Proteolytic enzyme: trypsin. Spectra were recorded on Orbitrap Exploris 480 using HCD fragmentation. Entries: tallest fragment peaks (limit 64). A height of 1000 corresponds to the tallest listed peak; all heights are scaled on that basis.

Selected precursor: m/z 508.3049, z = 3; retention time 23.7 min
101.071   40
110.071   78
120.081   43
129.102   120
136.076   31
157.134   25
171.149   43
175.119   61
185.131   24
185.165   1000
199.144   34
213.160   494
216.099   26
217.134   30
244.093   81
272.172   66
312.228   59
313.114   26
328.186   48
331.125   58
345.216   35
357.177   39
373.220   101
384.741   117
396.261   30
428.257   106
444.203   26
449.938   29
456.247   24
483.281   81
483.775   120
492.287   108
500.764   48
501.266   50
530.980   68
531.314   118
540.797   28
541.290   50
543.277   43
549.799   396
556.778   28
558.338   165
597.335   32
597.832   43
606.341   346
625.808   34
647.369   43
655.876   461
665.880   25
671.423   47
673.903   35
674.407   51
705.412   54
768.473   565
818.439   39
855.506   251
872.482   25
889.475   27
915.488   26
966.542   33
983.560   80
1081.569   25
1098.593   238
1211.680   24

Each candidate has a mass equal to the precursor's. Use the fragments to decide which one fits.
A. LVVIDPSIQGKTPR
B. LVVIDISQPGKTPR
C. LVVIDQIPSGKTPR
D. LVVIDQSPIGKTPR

Candidate D: LVVIDQSPIGKTPR. Matches (b and y ions) = 14 for A, 14 for B, 16 for C and 19 for D.

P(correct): 99%
Interpreted peaks: {"imm. Q": 101.071, "int VV-CO": 171.149, "y(1)": 175.119, "a(2)": 185.165, "int VV": 199.144, "b(2)": 213.160, "int QS": 216.099, "int DQ": 244.093, "y(2)": 272.172, "b(3)": 312.228, "int DQS-H2O": 313.114, "int VID": 328.186, "int DQS": 331.125, "int IDQ": 357.177, "y(3)": 373.220, "y(7) 2+": 384.741, "int PIGK": 396.261, "y(8) 2+": 428.257, "int VIDQ": 456.247, "y(9)-H2O 2+": 483.281, "y(9)-NH3 2+": 483.775, "y(9) 2+": 492.287, "y(10)-H2O 2+": 540.797, "y(10)-NH3 2+": 541.290, "y(10) 2+": 549.799, "y(5)": 558.338, "y(11)-H2O 2+": 597.335, "y(11)-NH3 2+": 597.832, "y(11) 2+": 606.341, "y(12)-NH3 2+": 647.369, "y(12) 2+": 655.876, "y(6)": 671.423, "y(13) 2+": 705.412, "y(7)": 768.473, "y(8)": 855.506, "y(9)-NH3": 966.542, "y(9)": 983.560, "y(10)-NH3": 1081.569, "y(10)": 1098.593, "y(11)": 1211.680}